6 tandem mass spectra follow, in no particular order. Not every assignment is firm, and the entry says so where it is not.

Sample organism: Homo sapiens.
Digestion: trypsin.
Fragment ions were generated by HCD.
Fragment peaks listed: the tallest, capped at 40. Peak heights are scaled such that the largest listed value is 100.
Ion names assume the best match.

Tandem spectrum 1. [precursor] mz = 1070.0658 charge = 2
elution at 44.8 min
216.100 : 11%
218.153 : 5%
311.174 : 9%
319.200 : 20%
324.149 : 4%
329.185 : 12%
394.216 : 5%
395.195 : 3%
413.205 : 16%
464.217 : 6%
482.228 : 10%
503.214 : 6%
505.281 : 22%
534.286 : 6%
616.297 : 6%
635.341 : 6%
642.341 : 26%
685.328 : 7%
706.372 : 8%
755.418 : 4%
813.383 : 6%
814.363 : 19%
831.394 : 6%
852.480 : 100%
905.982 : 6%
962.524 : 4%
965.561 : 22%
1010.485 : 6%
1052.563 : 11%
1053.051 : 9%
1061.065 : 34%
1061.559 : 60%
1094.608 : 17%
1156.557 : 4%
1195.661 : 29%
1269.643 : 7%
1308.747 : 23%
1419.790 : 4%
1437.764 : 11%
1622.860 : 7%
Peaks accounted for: 218.153 [y2 +AK], 319.200 [y3 +T], 505.281 [y4 +W], 642.341 [y5 +H], 755.418 [y6 +I], 852.480 [y7 +P], 965.561 [y8 +I], 1094.608 [y9 +E], 1195.661 [y10 +T], 1308.747 [y11 +L], 1437.764 [y12 +E], 1622.860 [y14 +GQ], 905.982 [y16++ +TS], 962.524 [y17++ +L], 216.100 [b2 +QS], 329.185 [b3 +L], 831.394 [b8], 1419.790 [y12-H2O], 311.174 [b3-H2O], 413.205 [b4-NH3], 685.328 [b7-NH3], 813.383 [b8-H2O], 814.363 [b8-NH3], 1156.557 [b11-H2O], 1269.643 [b12-H2O], 1061.065 [p-H2O++], 1061.559 [p-NH3++], 324.149 [int(HW)], 534.286 [int(PIHW)], 706.372 [int(PIHWTA)]
Possible sequences:
1. QSLTSGQELTEIPIHWTAK | very high, 99%
Calculated mass: 2138.1008 Da
Share of listed intensity explained: 88%
Residues the ladder does not order: Q1-S2, T4-S5, G6-Q7, A18-K19

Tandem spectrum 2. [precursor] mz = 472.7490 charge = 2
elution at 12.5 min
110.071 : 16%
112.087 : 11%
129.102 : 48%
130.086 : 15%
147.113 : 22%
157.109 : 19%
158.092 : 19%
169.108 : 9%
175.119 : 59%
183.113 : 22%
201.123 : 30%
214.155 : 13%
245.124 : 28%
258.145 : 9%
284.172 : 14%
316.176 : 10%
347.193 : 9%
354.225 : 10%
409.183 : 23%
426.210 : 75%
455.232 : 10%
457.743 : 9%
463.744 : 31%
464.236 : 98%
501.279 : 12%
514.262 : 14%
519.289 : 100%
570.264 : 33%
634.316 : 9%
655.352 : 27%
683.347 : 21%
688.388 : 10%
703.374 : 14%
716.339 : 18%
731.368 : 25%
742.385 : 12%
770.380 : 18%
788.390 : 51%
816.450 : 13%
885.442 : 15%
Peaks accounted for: 175.119 [y1 +R], 519.289 [y5], 634.316 [y6 +D], 731.368 [y7 +P], 788.390 [y8 +G], 426.210 [b4], 570.264 [b6 +GS], 683.347 [b7 +I], 770.380 [b8 +S], 157.109 [y1-H2O], 158.092 [y1-NH3], 245.124 [y2-NH3], 501.279 [y5-H2O], 409.183 [b4-NH3], 655.352 [a7], 742.385 [a8], 463.744 [p-H2O++], 464.236 [p-NH3++], 183.113 [int(SI-H2O)], 201.123 [int(SI)], 258.145 [int(GSI)], 112.087 [imm R-NH3]
Possible sequences:
1. RGPDGSISR | very high, 99%
Calculated mass: 943.4835 Da
Share of listed intensity explained: 73%
Residues the ladder does not order: G5-S6

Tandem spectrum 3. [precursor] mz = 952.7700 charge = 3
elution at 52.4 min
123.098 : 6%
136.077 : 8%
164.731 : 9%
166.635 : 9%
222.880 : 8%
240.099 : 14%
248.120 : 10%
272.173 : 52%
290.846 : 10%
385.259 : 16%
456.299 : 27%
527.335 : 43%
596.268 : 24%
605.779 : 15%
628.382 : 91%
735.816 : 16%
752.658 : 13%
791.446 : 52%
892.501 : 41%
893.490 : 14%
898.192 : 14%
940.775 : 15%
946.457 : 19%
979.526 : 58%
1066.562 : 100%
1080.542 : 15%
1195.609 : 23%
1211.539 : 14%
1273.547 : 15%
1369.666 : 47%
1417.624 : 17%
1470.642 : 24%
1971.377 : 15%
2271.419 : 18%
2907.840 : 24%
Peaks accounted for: 272.173 [y2 +PR], 385.259 [y3 +L], 456.299 [y4 +A], 527.335 [y5 +A], 628.382 [y6 +T], 791.446 [y7 +Y], 892.501 [y8 +T], 979.526 [y9 +S], 1066.562 [y10 +S], 1195.609 [y11 +E], 1369.666 [y13 +SS], 240.099 [b2-NH3], 596.268 [b5-H2O], 1211.539 [b10-H2O], 1470.642 [b12-NH3], 735.816 [b12-NH3++], 136.077 [imm Y]
Possible sequences:
1. QQEN[+0.9840]IYSHLDEESSESSTYTAALPR | low, 40%
2. Q[+0.9840]QENIYSHLDEESSESSTYTAALPR | very low, 30%
3. QQ[+0.9840]ENIYSHLDEESSESSTYTAALPR | very low, 15%

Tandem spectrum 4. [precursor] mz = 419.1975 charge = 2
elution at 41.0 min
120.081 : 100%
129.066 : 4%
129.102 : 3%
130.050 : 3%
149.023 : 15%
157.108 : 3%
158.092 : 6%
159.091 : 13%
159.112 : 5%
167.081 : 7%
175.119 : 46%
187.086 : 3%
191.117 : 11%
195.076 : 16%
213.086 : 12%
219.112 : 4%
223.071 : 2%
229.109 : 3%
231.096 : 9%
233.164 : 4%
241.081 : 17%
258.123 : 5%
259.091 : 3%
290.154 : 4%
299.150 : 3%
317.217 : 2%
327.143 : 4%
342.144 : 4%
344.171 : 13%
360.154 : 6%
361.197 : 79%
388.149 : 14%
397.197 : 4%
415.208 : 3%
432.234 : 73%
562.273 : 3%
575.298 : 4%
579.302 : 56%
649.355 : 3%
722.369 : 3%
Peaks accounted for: 175.119 [y1 +R], 361.197 [y2 +W], 432.234 [y3 +A], 579.302 [y4 +F], 290.154 [y4++], 259.091 [b2 +EQ[+0.9840]], 157.108 [y1-H2O], 158.092 [y1-NH3], 344.171 [y2-NH3], 415.208 [y3-NH3], 562.273 [y4-NH3], 241.081 [b2-H2O], 388.149 [b3-H2O], 231.096 [a2], 191.117 [int(FA-CO)], 219.112 [int(FA)], 258.123 [int(AW)], 120.081 [imm F], 159.091 [imm W]
Possible sequences:
1. EQ[+0.9840]FAWR | very high, 98%
Calculated mass: 836.3817 Da
Share of listed intensity explained: 81%
Residues the ladder does not order: E1-Q2

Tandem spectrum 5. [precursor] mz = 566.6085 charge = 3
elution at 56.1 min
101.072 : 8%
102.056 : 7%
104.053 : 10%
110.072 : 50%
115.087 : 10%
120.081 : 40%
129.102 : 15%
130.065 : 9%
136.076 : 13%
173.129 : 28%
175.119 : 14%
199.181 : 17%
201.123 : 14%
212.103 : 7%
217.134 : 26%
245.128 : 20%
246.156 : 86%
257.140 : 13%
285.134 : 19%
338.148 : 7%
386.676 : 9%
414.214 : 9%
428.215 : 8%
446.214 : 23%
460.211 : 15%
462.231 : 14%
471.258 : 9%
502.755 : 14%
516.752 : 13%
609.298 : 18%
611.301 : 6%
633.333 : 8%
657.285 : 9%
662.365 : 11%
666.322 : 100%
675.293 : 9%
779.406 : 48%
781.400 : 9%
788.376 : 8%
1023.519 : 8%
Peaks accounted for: 175.119 [y1 +R], 246.156 [y2 +A], 462.231 [y4 +TD], 609.298 [y5 +F], 666.322 [y6 +G], 779.406 [y7 +L], 1023.519 [y9 +PF], 285.134 [b2 +HF], 675.293 [b5 +M[+15.9949]KD], 338.148 [b5++], 386.676 [b6++ +P], 460.211 [b7++ +F], 516.752 [b8++ +L], 657.285 [b5-H2O], 257.140 [a2], 217.134 [int(PF-CO)], 245.128 [int(PF)], 104.053 [imm M], 110.072 [imm H], 120.081 [imm F]
Possible sequences:
1. HFM[+15.9949]KDPFLGFTDAR | very high, 99%
Calculated mass: 1696.8032 Da
Share of listed intensity explained: 69%
Residues the ladder does not order: H1-F2, M3-D5, T11-D12

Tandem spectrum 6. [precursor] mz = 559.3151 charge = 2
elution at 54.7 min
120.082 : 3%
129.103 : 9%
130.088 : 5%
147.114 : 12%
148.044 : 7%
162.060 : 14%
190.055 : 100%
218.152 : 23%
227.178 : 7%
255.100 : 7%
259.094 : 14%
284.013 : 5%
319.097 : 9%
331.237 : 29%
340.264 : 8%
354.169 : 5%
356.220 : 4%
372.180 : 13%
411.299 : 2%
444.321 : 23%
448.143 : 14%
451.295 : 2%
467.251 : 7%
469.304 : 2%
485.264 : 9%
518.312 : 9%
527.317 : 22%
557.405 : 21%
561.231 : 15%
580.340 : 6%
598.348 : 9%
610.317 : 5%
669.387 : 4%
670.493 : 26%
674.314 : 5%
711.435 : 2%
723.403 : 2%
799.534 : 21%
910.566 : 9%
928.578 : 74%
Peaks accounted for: 147.114 [y1 +K], 218.152 [y2 +A], 331.237 [y3 +L], 444.321 [y4 +L], 557.405 [y5 +L], 670.493 [y6 +L], 799.534 [y7 +E], 928.578 [y8 +E], 190.055 [b1 +[+42.0106]-M[+15.9949]], 319.097 [b2 +E], 448.143 [b3 +E], 561.231 [b4 +L], 674.314 [b5 +L], 129.103 [y1-H2O], 130.088 [y1-NH3], 910.566 [y8-H2O], 255.100 [b2-CH4SO], 610.317 [b5-CH4SO], 723.403 [b6-CH4SO], 162.060 [a1], 527.317 [p-CH4SO++], 227.178 [int(LL)], 259.094 [int(EE)], 340.264 [int(LLL)], 354.169 [int(EEL-H2O)], 356.220 [int(ELL)], 372.180 [int(EEL)], 411.299 [int(LLLA)], 469.304 [int(ELLL)], 485.264 [int(EELL)]
Possible sequences:
1. [+42.0106]-M[+15.9949]EELLLLAK | very high, 99%
Calculated mass: 1116.6100 Da
Share of listed intensity explained: 90%
Residues the ladder does not order: none